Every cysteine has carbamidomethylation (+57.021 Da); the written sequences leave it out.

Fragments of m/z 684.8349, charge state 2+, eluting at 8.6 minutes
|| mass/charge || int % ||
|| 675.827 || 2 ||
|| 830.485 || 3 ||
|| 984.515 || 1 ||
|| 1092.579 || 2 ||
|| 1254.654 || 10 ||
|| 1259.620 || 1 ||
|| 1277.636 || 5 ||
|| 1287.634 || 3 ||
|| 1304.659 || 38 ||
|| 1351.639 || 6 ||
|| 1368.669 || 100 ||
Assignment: M(ox)EFDEKELRR - 0.60
Observed mass: 1367.655 Da
Marked peaks:
ion	m/z
precursor-18^2	675.827
y6	830.485
y8	1092.579

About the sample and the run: The sample was prepared from Mus musculus. Conditions of this sample: extract: BONCAT-labelled protein enrichment (DBCO beads). The digesting enzyme was trypsin. The experiment used timsTOF Pro as its mass spectrometer.